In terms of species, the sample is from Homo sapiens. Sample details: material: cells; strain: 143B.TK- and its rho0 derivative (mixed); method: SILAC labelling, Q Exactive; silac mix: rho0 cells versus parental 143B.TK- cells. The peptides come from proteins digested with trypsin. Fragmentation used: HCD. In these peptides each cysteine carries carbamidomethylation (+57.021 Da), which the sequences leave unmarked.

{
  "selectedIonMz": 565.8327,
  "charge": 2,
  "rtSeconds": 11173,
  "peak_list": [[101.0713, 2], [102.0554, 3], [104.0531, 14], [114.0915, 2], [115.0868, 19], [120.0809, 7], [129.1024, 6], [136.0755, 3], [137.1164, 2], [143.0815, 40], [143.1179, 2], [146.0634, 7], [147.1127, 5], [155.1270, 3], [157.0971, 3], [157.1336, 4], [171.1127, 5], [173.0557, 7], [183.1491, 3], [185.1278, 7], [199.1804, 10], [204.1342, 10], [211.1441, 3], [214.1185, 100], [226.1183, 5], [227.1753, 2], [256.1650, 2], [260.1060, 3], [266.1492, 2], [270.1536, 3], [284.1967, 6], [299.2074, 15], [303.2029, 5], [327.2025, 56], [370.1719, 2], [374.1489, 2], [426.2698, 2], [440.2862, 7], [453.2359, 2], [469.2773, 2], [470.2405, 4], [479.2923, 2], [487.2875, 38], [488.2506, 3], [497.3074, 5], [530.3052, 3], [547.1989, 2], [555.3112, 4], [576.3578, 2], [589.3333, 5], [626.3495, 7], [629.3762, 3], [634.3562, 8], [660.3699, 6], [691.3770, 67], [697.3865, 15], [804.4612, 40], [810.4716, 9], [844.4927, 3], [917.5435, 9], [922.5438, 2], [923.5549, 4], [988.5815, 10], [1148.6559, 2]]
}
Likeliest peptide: (carb)-VALIGFPSVGK (confident, 99%)
Modified residues: carbamylation on the N-terminus; Calculated mass: 1129.6495 Da; Matched intensity: 77%; Bonds covered: 9 of 10; Source protein: Developmentally-regulated GTP-binding protein 2 (DRG2, P55039); Species: Homo sapiens; Neutral mass: 1129.651 Da
Identified fragments:
b2	214.1185
y7	691.3770
b3	327.2025
b1	143.0815
y8	804.4612
y5	487.2875
a1	115.0868
a3	299.2074
y10	988.5815
internal LI-CO	199.1804
y2	204.1342
y9	917.5435
y6	634.3562
imm(F)	120.0809
internal AL	185.1278
b4	440.2862
internal LIG	284.1967
y1-H2O	129.1024
b5	497.3074
internal IG	171.1127
y3	303.2029
y1	147.1127
internal AL-CO	157.1336
internal VG	157.0971
internal LI	227.1753
y5-H2O	469.2773
b5-H2O	479.2923
internal IG-CO	143.1179